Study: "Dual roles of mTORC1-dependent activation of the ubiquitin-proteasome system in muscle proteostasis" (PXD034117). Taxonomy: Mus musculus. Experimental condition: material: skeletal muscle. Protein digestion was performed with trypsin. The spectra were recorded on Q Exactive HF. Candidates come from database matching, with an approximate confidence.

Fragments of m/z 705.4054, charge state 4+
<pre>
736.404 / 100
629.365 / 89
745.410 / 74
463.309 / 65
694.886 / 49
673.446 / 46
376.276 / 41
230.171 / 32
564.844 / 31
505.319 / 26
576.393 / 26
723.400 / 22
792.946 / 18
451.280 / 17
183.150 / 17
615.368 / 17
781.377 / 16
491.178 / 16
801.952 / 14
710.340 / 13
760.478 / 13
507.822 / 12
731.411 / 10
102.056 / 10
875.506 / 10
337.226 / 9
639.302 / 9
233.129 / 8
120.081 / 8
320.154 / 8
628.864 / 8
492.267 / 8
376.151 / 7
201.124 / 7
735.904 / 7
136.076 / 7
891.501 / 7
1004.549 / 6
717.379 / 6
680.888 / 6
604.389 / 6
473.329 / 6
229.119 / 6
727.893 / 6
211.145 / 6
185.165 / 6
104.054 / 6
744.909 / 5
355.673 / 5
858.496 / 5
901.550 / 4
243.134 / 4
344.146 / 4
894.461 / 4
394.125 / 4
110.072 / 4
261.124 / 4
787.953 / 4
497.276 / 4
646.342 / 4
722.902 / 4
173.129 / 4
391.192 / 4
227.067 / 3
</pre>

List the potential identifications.
(+229.16)-NK(+229.16)AEINEMTIIVEDSPLSK(+229.16)
Confidence in the match: almost certain, 99%

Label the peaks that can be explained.
- 376.276: y1 +K(+229.16)
- 463.309: y2 +S
- 576.393: y3 +L
- 673.446: y4 +P
- 337.226: y4^2
- 760.478: y5 +S
- 875.506: y6 +D
- 1004.549: y7 +E
- 901.550: b4
- 451.280: b4^2
- 507.822: b5^2 +I
- 564.844: b6^2 +N
- 629.365: b7^2 +E
- 694.886: b8^2 +M
- 745.410: b9^2 +T
- 801.952: b10^2 +I
- 858.496: b11^2 +I
- 736.404: b9-H2O^2
- 792.946: b10-H2O^2
- 173.129: internal LS-CO
- 183.150: internal PL-CO
- 201.124: internal LS
- 211.145: internal PL
- 229.119: internal VE
- 243.134: internal EI
- 344.146: internal VED
- 102.056: imm. E
- 104.054: imm. M
- 230.171: whole tag
Probably mixed in: (+229.16)-DFM(+15.99)AALEAEPYDDIVGETVEK(+229.16) (4+), giving b2 492.267, y2 505.319, y3 604.389, b3 639.302, b4 710.340, b5 781.377, y6 891.501, b6 894.461